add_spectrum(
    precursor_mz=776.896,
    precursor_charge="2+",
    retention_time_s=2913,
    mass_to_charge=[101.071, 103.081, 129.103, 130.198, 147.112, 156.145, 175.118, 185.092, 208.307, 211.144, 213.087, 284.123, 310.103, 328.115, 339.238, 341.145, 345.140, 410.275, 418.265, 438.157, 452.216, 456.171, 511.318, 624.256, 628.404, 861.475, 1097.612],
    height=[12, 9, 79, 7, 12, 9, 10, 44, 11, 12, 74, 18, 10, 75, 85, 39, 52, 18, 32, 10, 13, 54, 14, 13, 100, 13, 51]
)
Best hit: DPDQPADSVPLKATV (90%)
Modifications: none; Calculated monoisotopic mass: 1551.7781 Da; Backbone bonds with an ion: 6 of 14
What each peak is: y6 at 628.404, int(PLK) at 339.238, b3 at 328.115, b2 at 213.087, b4 at 456.171, y11 at 1097.612, a2 at 185.092, int(PDQ) at 341.145, y4 at 418.265, int(PAD) at 284.123, int(PLKA) at 410.275, b6 at 624.256, int(PL) at 211.144, imm Q at 101.071, b4-H2O at 438.157, b3-H2O at 310.103

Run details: The material is from Homo sapiens. The sample: run type: fraction series; material: kidney cortex biopsy, pooled; fraction: gel slice 07. Protein cleavage by trypsin. Recorded on Q Exactive HF.